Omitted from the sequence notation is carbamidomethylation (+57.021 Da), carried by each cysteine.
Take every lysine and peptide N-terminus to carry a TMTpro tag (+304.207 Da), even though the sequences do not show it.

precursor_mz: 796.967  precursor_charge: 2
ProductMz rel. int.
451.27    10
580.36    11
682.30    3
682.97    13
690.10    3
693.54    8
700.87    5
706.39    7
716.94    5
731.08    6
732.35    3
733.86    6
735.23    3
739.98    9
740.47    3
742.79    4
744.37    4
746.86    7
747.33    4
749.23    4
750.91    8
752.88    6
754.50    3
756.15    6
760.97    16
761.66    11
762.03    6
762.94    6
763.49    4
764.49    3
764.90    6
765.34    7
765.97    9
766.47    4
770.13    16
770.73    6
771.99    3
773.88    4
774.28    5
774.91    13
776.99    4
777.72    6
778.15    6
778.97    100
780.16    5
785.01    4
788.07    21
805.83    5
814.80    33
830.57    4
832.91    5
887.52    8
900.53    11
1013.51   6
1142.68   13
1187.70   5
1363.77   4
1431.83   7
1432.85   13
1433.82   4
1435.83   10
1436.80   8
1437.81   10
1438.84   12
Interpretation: TATQGHIEK (0.99)
PTMs: only the fixed ones
Monoisotopic mass: 1591.9179 Da
Bond coverage: 6 of 8
Source protein: Nucleoside ABC transporter, periplasmic nucleoside-binding protein (KY5_5018, A0A291QET9)
Residues: 220-228
Taxon: Streptomyces formicae
Precursor neutral mass: 1591.919 Da
Order not fixed by the main ion series: A2-Q4
Peak assignments: 451.27 (y1); 580.36 (y2); 693.54 (y3); 706.39 (b4); 763.49 (b5); 788.07 (p-H2O++); 830.57 (y4); 887.52 (y5); 900.53 (b6); 1013.51 (b7); 1142.68 (b8); 1187.70 (y8)

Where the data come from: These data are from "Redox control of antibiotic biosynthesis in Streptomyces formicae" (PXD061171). In terms of species, the sample is from Streptomyces formicae. Conditions of this sample: material: whole-cell biomass; medium: SFM agar; time: 5 days growth. Proteins were digested with trypsin. Mass spectrometer: Orbitrap Eclipse. Fragmentation method: CID. Fragment tolerance: 0.5 m/z.